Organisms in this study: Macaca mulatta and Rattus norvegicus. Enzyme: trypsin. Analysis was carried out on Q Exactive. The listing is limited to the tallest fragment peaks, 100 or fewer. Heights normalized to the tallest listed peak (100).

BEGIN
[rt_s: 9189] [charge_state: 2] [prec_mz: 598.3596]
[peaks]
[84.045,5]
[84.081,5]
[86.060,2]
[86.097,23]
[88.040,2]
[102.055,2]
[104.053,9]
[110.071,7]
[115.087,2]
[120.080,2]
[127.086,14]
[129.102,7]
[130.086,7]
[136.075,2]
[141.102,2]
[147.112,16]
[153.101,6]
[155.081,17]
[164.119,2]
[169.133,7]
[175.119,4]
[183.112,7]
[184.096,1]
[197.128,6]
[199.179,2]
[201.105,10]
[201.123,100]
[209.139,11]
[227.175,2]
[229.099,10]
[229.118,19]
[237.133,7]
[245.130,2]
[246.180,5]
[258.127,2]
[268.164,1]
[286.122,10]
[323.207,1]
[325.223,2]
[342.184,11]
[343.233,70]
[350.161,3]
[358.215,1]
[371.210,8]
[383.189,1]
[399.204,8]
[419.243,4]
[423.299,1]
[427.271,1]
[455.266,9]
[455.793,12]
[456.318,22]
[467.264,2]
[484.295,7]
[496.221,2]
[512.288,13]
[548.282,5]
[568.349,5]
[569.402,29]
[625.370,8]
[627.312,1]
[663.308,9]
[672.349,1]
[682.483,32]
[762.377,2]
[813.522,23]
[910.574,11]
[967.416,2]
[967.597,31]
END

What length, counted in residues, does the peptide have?
Its length is 11 residues.

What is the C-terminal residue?
K = lysine.

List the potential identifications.
#1 DLGPMILLPVK (almost certain, 99%)

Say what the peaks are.
201.123 [a2], 343.233 [y3], 682.483 [y6], 967.597 [y9], 569.402 [y5], 813.522 [y7], 86.097 [imm(L/I)], 456.318 [y4], 229.118 [b2], 155.081 [internal GP], 147.112 [y1], 127.086 [internal GP-CO], 455.793 [y8++], 342.184 [internal PMI], 910.574 [y8], 201.105 [internal PM-CO], 229.099 [internal PM], 286.122 [internal GPM], 455.266 [internal PMIL], 104.053 [imm(M)], 399.204 [internal LGPM], 169.133 [internal PV-CO], 130.086 [y1-NH3], 129.102 [y1-H2O], 197.128 [internal PV], 568.349 [internal PMILL], 84.081 [imm(K-NH3)], 246.180 [y2], 227.175 [internal IL], 245.130 [internal MI], 325.223 [y3-H2O], 88.040 [a1], 496.221 [b5-H2O], 199.179 [internal IL-CO], 383.189 [b4], 627.312 [b6], 358.215 [internal MIL], 268.164 [internal LGP]

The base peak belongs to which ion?
The peak at m/z 201.123 is assigned to a2, which represents the first 2 residues (DL), charge 1+, minus CO.

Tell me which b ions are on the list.
b2, b4 and b6.

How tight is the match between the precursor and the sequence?
The mass error is 0.0 ppm, as the calculated m/z is 598.3596.